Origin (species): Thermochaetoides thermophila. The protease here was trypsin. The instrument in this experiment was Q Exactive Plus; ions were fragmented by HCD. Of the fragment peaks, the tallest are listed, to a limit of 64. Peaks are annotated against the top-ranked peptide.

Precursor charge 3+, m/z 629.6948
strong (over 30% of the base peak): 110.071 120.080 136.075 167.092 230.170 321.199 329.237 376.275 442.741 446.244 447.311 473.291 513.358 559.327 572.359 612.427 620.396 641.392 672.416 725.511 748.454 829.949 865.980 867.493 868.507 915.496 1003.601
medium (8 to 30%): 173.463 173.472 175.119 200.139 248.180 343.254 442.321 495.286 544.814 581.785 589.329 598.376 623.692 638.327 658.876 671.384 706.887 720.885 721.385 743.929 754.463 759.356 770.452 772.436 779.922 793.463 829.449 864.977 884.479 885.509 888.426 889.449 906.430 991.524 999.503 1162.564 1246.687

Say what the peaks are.
110.071 (imm H) | 136.075 (imm Y) | 230.170 (tag ion) | 321.199 (y3++) | 329.237 (b1) | 376.275 (y1) | 442.321 (b2) | 442.741 (y6++) | 447.311 (y2) | 513.358 (b3) | 581.785 (y8++) | 612.427 (b4) | 623.692 (prec-H2O+++) | 638.327 (y9++) | 641.392 (y3) | 720.885 (b11++) | 721.385 (b11++ M+1) | 725.511 (b5) | 779.922 (y12++) | 884.479 (y6) | 999.503 (y7) | 1003.601 (b7) | 1162.564 (y8) | 1246.687 (b10)

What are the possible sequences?
#1 [+229.1629]-VLAVLYDGGEH[+57.0215]AK[+229.1629] [0.90]

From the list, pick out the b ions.
b1, b2, b3, b4, b5, b7, b10 and b11.

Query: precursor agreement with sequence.
Calc. m/z 629.6962, error -2.2 ppm.

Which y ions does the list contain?
y1, y2, y3, y6, y7, y8, y9 and y12.

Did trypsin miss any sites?
Missed sites: 0.